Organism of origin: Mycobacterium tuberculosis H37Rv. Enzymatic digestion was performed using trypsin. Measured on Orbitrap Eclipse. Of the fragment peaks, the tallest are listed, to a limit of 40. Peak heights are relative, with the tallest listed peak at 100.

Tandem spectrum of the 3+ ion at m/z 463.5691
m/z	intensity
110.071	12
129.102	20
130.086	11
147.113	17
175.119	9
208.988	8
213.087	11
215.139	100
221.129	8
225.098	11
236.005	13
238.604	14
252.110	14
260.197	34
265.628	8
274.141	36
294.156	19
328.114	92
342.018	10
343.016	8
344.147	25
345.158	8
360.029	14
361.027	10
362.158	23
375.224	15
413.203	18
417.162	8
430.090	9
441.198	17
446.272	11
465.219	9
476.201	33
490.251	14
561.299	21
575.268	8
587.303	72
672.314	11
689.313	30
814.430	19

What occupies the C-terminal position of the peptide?
The residue is lysine (K).

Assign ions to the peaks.
y1+ (147.11), y2+ (260.20), y3+ (375.22), y4+ (490.25), y5+ (587.30), y5++ (294.16), y8+ (814.43), b2+ (225.10), b3+ (362.16), b4+ (476.20), b4++ (238.60), b5+ (575.27), b7+ (689.31), b7++ (345.16), y1-H2O+ (129.10), y1-NH3+ (130.09), b3-H2O+ (344.15), PD internal (213.09), HN internal (252.11), PDD internal (328.11), LPDD internal (441.20), imm. H (110.07)

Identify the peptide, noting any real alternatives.
SHHNVGGLPDDLK 0.99